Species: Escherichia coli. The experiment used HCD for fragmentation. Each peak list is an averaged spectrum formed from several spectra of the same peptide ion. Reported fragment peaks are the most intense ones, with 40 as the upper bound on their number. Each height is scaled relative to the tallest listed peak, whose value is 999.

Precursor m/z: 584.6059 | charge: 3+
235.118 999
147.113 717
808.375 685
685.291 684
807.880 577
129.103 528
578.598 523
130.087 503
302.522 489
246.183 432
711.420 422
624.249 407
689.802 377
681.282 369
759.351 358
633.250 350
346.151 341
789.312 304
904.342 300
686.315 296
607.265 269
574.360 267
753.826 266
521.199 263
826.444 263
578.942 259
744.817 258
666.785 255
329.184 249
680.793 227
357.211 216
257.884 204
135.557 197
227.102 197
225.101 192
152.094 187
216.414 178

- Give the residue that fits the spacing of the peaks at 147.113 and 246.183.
  Observed difference: 99.070. Matching residue: valine (V). Residue mass: 99.068.

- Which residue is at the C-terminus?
  Lysine (K).

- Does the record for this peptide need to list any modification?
  Yes, this peptide carries carbamidomethylation on C5.

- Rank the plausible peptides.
  HPEQC[Carbamidomethyl]HHDHSIQVK
Est. probability: 99%

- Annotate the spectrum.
  129.103 -> y1-H2O; 130.087 -> y1-NH3; 147.113 -> y1; 225.101 -> int HS; 227.102 -> int PE; 235.118 -> b2; 246.183 -> y2; 329.184 -> int SIQ; 346.151 -> b3-H2O; 357.211 -> y3-NH3; 521.199 -> b8 2+; 574.360 -> y5; 578.598 -> precursor-H2O 3+; 578.942 -> precursor-NH3 3+; 624.249 -> b10-H2O 2+; 633.250 -> b10 2+; 680.793 -> b11-H2O 2+; 681.282 -> b11-NH3 2+; 686.315 -> y11-NH3 2+; 689.802 -> b11 2+; 711.420 -> y6; 744.817 -> b12-H2O 2+; 753.826 -> b12 2+; 759.351 -> y12 2+; 789.312 -> b6; 807.880 -> y13 2+; 808.375 -> y13 2+ 13C; 826.444 -> y7

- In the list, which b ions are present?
  b2, b6, b8, b10, b11 and b12.